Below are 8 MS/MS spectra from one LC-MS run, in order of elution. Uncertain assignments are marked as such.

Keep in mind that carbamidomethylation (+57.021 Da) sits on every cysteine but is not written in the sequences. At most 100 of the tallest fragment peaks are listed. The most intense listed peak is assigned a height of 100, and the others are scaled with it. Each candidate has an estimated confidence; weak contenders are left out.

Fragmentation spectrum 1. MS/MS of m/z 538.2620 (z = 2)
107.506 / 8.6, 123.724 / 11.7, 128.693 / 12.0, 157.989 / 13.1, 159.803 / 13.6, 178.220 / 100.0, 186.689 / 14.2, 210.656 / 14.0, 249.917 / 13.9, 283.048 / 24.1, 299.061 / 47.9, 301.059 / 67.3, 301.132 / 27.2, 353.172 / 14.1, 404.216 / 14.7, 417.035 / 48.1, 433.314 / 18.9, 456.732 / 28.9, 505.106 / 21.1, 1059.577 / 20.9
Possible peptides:
1. YHEK(gg)AADK (prob. 55%)
2. YHEKAADK(gg) (prob. 10%)
Same sequence; the site is what is uncertain.
Neutral mass: 1074.509 Da
Annotation, taking the likeliest candidate: 301.132 (b2), 404.216 (y4), 456.732 (y7²⁺)

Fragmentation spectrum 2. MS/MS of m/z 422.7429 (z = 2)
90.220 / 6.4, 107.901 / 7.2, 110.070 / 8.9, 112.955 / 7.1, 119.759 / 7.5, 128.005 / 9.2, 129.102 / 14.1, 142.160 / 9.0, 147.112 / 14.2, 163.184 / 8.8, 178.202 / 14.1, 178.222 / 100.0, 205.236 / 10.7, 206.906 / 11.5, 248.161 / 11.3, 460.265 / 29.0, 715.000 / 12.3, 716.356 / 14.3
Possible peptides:
1. RFVGHTK (prob. 80%)
Neutral mass: 843.471 Da
Annotation: 110.070 (Imm-H), 129.102 (y1-H2O), 147.112 (y1), 248.161 (y2), 460.265 (b4)

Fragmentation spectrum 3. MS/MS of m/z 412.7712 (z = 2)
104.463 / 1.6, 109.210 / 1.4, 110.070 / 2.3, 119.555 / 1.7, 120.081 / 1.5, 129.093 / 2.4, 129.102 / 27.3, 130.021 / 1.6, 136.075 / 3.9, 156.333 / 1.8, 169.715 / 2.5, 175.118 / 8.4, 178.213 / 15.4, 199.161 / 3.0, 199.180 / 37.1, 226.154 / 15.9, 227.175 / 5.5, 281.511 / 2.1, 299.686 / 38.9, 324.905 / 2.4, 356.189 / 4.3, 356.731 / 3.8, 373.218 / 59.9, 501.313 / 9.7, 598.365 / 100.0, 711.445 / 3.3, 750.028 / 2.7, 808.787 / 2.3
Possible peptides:
1. ILPKPTR (prob. 90%)
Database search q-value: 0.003
Species: Homo sapiens
Neutral mass: 823.528 Da
Annotation: 175.118 (y1), 199.180 (a2), 226.154 (internal-PK), 227.175 (b2), 299.686 (y5²⁺), 356.189 (y3-NH3), 373.218 (y3), 501.313 (y4), 598.365 (y5), 711.445 (y6)

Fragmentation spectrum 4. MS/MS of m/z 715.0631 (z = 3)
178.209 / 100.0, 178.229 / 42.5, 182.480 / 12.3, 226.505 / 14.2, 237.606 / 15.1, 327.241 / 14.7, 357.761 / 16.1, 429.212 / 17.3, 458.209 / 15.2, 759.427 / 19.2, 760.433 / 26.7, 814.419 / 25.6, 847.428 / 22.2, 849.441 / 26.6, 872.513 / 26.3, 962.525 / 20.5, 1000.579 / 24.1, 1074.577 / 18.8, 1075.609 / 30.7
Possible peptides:
1. KLENDTISK(gg)QLTLEQLR (prob. 55%)
2. K(gg)LENDTISKQLTLEQLR (prob. 30%)
Same sequence; the site is what is uncertain.
Species: Homo sapiens
Neutral mass: 2142.167 Da
Annotation, taking the likeliest candidate: 759.427 (y6), 814.419 (b7), 872.513 (y7), 1000.579 (y8)

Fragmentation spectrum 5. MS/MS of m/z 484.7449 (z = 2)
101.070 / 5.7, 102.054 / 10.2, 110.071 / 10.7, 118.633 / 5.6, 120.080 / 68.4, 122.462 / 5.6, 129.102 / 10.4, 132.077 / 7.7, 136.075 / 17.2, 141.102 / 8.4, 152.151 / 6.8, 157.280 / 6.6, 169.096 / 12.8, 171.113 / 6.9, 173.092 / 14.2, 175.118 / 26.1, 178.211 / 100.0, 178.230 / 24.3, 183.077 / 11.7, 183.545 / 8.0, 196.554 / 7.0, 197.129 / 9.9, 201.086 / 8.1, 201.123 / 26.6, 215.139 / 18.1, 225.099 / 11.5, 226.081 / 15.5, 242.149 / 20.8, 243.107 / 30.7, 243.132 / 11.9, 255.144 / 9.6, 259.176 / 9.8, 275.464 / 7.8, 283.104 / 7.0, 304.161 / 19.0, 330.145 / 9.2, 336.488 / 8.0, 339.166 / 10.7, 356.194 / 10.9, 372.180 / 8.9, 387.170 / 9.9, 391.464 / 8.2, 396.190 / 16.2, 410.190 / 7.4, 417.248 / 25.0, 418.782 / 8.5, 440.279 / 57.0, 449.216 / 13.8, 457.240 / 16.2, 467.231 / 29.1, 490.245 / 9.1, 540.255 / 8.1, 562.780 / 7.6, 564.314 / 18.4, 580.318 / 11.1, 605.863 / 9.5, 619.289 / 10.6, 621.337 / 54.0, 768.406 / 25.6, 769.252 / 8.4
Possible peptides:
1. EAFGFIER (prob. 98%)
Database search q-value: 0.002
Species: Homo sapiens
Neutral mass: 967.475 Da
Annotation: 102.054 (a1), 120.080 (Imm-F), 173.092 (a2), 175.118 (y1), 183.077 (b2-H2O), 201.086 (b2), 304.161 (y2), 330.145 (b3-H2O), 387.170 (b4-H2O), 417.248 (y3), 564.314 (y4), 621.337 (y5), 768.406 (y6)

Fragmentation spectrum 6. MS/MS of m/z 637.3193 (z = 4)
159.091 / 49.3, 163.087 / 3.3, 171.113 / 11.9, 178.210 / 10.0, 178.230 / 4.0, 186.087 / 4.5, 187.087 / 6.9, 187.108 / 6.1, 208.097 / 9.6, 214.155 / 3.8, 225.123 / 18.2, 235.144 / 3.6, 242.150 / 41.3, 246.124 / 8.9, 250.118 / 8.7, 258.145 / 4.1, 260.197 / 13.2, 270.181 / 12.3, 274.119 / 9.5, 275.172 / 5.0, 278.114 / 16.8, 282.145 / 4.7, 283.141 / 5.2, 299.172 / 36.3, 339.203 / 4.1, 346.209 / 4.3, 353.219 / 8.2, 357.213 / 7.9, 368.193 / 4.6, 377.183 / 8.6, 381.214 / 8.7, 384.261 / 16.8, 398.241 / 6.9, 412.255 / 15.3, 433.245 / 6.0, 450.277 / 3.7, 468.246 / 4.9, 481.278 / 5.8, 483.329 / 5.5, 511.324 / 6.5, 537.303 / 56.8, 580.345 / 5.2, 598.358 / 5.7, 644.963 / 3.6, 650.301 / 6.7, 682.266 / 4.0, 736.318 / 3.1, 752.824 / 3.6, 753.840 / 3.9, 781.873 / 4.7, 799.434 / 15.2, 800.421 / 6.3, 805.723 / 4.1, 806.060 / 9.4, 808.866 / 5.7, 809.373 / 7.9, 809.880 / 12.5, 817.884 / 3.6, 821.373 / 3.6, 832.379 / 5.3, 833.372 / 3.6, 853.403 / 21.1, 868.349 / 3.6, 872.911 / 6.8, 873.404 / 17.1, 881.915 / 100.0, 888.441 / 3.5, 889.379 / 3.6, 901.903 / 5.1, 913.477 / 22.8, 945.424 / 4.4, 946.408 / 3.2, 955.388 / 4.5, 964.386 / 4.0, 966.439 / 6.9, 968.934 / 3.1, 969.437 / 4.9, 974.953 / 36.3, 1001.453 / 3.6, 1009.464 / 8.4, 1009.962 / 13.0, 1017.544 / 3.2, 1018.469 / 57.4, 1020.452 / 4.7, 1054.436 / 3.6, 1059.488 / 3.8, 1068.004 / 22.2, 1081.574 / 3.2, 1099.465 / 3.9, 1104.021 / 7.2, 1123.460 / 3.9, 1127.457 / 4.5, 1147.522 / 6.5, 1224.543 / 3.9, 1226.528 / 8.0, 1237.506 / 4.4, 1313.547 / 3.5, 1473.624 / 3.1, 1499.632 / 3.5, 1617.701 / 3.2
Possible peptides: unidentified
Neutral mass: 2545.248 Da

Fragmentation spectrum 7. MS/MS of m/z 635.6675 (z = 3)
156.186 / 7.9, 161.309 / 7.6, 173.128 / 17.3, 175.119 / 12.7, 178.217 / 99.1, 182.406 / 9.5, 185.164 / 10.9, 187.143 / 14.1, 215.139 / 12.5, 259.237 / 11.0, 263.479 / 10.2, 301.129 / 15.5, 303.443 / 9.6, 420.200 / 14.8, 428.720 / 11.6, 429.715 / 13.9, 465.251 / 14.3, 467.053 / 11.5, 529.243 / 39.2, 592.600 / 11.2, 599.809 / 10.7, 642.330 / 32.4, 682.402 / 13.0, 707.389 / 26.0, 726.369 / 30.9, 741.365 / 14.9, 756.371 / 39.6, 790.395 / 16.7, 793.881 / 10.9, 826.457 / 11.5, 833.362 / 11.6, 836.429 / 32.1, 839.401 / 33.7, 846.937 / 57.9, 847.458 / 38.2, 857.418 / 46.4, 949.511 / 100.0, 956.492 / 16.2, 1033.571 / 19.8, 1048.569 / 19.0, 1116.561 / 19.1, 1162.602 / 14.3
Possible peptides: unidentified
Neutral mass: 1903.981 Da

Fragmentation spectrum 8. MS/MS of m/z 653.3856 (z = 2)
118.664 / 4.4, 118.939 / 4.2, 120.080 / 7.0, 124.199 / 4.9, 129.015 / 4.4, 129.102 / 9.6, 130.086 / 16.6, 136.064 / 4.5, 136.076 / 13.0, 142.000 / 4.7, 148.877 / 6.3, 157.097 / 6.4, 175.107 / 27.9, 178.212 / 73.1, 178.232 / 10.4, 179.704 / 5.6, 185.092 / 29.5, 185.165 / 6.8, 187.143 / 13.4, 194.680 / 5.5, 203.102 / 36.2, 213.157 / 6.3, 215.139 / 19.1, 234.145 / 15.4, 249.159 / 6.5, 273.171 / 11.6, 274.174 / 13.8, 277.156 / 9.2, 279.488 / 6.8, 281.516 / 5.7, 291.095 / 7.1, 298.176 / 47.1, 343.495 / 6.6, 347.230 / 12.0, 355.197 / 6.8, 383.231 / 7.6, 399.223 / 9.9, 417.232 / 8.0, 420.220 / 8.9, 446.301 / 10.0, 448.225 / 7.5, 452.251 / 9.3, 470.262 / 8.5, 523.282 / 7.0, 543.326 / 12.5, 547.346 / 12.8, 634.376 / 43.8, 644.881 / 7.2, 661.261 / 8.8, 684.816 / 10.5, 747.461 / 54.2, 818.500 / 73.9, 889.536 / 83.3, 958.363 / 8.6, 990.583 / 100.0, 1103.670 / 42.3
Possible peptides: no peptide assigned
Neutral mass: 1304.757 Da

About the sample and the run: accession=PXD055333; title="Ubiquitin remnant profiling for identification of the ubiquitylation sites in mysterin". The sample under study is from Homo sapiens. Sample conditions: strain: HEK293T; material: cells; genotype: mysterin RZ finger mutant (H4509A) overexpression; extract: K-ε-GG ubiquitin remnant peptide enrichment. enzyme=trypsin. Note that the data were acquired on Orbitrap Fusion Lumos with HCD fragmentation.